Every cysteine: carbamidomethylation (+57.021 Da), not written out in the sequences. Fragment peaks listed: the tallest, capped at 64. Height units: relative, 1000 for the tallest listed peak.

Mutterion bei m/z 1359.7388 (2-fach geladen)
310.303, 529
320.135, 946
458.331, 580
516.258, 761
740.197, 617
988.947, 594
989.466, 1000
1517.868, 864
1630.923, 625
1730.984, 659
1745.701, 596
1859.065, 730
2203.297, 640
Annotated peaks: 320.135 (b3), 458.331 (y4), 516.258 (b5), 989.466 (b10), 1517.868 (y14), 1630.923 (y15), 1859.065 (y17)
Interpretation: (pyro)-QHAPVSGTVEVIDVIQGAAYLEVLVK
Probability correct: 90%
Modifications: cyclisation to pyroglutamate on the N-terminus | Calculated mass: 2717.4640 Da | Share of listed intensity explained: 60% | Cleavages seen: 7 of 25 | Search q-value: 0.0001 | Protein: Phosphatidylserine decarboxylase (ASPBRDRAFT_49221, A0A1L9U396) | Protein positions: 263-288 | Taxon: Aspergillus brasiliensis

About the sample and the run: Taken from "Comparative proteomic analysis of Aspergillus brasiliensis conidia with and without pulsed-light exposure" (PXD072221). Material from Aspergillus brasiliensis CBS 101740 was analysed. The sample: strain: CBS 101740; material: conidia; treatment: pulsed light; dose: 1.24 J/cm2. The enzyme used for digestion was trypsin. The spectra were recorded on Q Exactive HF.